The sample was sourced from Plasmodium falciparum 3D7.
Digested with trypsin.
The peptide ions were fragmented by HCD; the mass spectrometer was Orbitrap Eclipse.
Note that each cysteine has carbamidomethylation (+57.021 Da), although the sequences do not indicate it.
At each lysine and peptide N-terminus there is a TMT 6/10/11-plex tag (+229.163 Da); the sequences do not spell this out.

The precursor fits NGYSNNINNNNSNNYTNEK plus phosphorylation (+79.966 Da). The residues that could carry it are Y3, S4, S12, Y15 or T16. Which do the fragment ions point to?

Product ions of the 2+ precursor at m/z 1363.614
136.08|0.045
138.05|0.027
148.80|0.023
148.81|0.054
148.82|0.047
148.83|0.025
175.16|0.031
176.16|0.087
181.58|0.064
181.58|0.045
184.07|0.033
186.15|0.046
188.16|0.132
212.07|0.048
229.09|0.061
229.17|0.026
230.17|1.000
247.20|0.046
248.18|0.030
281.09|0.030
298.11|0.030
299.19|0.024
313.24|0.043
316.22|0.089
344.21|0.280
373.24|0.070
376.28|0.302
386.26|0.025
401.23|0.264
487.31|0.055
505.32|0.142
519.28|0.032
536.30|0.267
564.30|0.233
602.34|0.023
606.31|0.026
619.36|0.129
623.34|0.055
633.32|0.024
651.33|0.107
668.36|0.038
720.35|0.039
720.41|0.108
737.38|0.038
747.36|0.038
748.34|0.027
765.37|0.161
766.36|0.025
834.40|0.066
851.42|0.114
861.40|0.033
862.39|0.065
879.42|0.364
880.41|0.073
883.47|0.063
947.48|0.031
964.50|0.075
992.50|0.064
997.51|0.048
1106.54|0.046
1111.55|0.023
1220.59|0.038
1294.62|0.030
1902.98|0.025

Site = S12; peptide = NGYSNNINNNNS(ph)NNYTNEK. The evidence from y(5) at 883.47, y(6) at 997.51 and y(7) at 1111.55 fits S12 and not Y15. Fits S12, not T16: y(4) at 720.41, y(5) at 883.47 and y(6) at 997.51. The signal assigned to b(4) at 651.33, b(5) at 765.37 and b(6) at 879.42 is compatible with S12 and not with S4.

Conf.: 0.99
Marked peaks:
136.08: Y immonium
229.09: internal-NN
230.17: whole tag
316.22: a(1)
344.21: b(1)
373.24: a(2)
376.28: y(1)
401.23: b(2)
487.31: y(2)-H2O
505.32: y(2)
536.30: a(3)
564.30: b(3)
602.34: y(3)-NH3
619.36: y(3)
623.34: a(4)
633.32: b(4)-H2O
651.33: b(4)
720.41: y(4)
737.38: a(5)
747.36: b(5)-H2O
748.34: b(5)-NH3
765.37: b(5)
851.42: a(6)
861.40: b(6)-H2O
862.39: b(6)-NH3
879.42: b(6)
883.47: y(5)
964.50: a(7)
992.50: b(7)
997.51: y(6)
1106.54: b(8)
1111.55: y(7)
1220.59: b(9)
1294.62: y(9)-H3PO4